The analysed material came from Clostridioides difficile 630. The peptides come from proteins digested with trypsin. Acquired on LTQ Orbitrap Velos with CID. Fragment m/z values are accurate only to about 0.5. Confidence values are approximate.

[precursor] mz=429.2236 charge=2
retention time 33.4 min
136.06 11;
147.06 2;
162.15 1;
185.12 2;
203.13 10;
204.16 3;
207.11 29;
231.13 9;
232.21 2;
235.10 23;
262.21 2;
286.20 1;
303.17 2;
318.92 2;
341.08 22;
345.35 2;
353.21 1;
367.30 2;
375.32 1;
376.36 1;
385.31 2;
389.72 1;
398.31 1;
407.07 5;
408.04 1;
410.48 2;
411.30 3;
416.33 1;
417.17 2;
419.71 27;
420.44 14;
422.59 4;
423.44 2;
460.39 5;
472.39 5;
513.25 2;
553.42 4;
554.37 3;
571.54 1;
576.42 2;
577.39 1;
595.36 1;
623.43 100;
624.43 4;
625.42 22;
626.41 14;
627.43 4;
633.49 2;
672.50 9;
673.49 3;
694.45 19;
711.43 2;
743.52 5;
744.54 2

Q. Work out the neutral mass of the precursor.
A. Neutral mass: 856.433 Da; formula: (m/z − 1.00728) × 2.

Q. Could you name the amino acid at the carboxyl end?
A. It is lysine (K).

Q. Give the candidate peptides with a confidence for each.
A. YAYDVVK
Reliability: 0.99
Other contenders: none

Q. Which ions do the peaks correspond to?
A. {"207.11": "a2", "231.13": "y4 2+", "235.10": "b2", "345.35": "y3", "420.44": "precursor-H2O 2+", "460.39": "y4", "623.43": "y5", "624.43": "y5 isotope", "694.45": "y6", "711.43": "b6"}

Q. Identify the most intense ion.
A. The signal at m/z 623.43 is annotated y5: the last 5 residues (YDVVK), charge 1+.